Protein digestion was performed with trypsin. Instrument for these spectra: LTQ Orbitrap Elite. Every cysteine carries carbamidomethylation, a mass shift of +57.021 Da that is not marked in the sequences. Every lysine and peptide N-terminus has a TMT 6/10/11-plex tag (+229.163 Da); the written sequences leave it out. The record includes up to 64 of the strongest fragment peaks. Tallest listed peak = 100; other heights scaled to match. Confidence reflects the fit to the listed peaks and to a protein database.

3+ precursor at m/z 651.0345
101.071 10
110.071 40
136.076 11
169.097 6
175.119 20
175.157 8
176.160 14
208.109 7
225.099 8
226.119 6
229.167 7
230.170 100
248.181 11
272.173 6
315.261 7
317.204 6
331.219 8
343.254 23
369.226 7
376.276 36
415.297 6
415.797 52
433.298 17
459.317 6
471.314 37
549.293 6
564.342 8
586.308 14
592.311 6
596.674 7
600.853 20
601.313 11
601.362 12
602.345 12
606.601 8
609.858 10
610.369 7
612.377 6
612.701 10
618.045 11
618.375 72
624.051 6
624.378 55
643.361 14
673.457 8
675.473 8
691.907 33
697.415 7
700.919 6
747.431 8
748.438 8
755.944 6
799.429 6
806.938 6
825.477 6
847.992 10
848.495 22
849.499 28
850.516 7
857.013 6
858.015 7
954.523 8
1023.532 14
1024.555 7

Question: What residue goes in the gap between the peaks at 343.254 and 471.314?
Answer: It works out to 128.060, which fits glutamine (Q) (residue mass 128.059).

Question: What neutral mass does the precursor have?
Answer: M = (m/z − 1.00728) × 3 = 1950.082 Da.

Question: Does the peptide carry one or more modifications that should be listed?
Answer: Reportable modification: yes; phosphorylation on S7.

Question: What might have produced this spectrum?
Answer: LQPEQES[Phospho]PKK (99%)

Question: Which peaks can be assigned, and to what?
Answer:
  230.170 cleaved tag
  618.375 prec-H3PO4³⁺
  415.797 y3²⁺
  471.314 b2
  376.276 y1
  691.907 y8-H3PO4²⁺
  343.254 b1
  1023.532 b7-H3PO4
  101.071 imm. Q
  954.523 b6
  315.261 a1
  697.415 b4
  755.944 y9-H3PO4²⁺
  825.477 b5

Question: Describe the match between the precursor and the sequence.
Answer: The m/z should be 651.0338 in theory, so the error is +1.1 ppm.

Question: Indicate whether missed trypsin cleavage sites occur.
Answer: 1 in total, after K9.

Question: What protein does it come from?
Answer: Apoptotic chromatin condensation inducer in the nucleus (Acin1, E9PST5), residues 724 to 733.

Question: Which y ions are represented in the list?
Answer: y1 and y3.